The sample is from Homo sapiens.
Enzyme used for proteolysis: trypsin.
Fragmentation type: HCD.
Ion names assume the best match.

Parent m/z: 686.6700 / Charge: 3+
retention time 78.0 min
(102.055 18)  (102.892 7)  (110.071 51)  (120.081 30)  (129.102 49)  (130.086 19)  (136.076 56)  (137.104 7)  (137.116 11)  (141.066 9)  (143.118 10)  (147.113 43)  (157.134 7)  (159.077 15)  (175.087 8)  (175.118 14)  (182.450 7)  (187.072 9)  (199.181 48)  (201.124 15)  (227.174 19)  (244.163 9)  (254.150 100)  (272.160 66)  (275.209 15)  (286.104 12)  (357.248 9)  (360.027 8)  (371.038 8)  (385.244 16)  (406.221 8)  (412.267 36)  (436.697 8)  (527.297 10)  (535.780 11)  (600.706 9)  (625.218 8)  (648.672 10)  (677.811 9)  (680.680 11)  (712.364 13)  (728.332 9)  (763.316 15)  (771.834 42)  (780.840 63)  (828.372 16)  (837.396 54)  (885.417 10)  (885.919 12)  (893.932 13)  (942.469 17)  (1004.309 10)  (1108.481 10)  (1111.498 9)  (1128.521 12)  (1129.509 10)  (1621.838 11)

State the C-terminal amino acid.
Lysine, symbol K.

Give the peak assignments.
* 147.113 = y(1) +K
* 275.209 = y(2) +K
* 412.267 = y(3) +H
* 527.297 = y(4) +N[Deamidated]
* 712.364 = y(6) +AN
* 942.469 = y(8) +TE
* 1128.521 = y(10) +GE
* 780.840 = y(14)^2
* 837.396 = y(15)^2 +I
* 893.932 = y(16)^2 +L
* 159.077 = b(2) +GT
* 272.160 = b(3) +I
* 385.244 = b(4) +L
* 129.102 = y(1)-18
* 130.086 = y(1)-17
* 1111.498 = y(10)-17
* 728.332 = y(13)-18^2
* 771.834 = y(14)-18^2
* 828.372 = y(15)-18^2
* 885.417 = y(16)-17^2
* 141.066 = b(2)-18
* 254.150 = b(3)-18
* 244.163 = a(3)
* 357.248 = a(4)
* 680.680 = p-18^3
* 187.072 = int EG
* 199.181 = int IL-28
* 201.124 = int IS
* 227.174 = int IL
* 102.055 = immonium E
* 110.071 = immonium H
* 885.919 = y(16)-17^2 M+1

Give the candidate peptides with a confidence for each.
GTILISSEEGETEANN[Deamidated]HKK - 95%; or GTILISSEEGETEAN[Deamidated]NHKK - 5%
Same sequence; the site is what is uncertain.

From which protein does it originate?
SUMO-activating enzyme subunit 2 (UBA2, Q9UBT2), residues 487 to 505.

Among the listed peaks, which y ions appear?
y1, y2, y3, y4, y6, y8, y10, y14, y15 and y16.

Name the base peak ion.
The identity of the m/z 254.150 peak is b(3)-18: the first 3 residues (GTI), charge 1+ after loss of water.

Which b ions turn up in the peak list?
b2, b3 and b4.